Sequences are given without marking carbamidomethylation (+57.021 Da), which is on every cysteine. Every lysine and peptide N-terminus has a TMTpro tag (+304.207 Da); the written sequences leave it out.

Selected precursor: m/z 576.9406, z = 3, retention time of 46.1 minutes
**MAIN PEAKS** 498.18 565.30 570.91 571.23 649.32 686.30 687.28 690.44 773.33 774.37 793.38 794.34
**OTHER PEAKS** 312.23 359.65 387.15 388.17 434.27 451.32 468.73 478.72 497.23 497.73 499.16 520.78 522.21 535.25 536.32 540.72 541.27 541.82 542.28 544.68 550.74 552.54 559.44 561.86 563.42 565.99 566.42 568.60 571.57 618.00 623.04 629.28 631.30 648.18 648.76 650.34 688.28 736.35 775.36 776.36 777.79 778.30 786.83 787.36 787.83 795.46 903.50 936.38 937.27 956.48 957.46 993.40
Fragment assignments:
312.23,y2
498.18,y3
629.28,y4
686.30,y5
773.33,y6
387.15,y6^2
936.38,y7
468.73,y7^2
993.40,y8
497.23,y8^2
540.72,y9^2
648.18,y11^2
434.27,b1
535.25,b2
649.32,b3
736.35,b4
793.38,b5
956.48,b6
478.72,b6^2
522.21,b7^2
550.74,b8^2
777.79,b11^2
631.30,b3-H2O
570.91,p-H2O^3
650.34,b3+i
687.28,y5+i
774.37,y6+i
794.34,b5+i
937.27,y7+i
957.46,b6+i
Likeliest peptide: ETNSGYSGMWHR
Est. probability: 0.99
PTMs: only the fixed ones
Calculated mass: 1727.8010 Da
Intensity explained: 59%
Observed mass: 1727.800 Da
Order not shown by the fragments: none

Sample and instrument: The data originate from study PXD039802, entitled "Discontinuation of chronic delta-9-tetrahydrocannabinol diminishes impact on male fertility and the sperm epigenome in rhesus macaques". The analysed material came from Macaca mulatta. The proteins underwent trypsin digestion. MS used: Orbitrap Fusion. Fragment masses are of low resolution, good to about 0.5 m/z.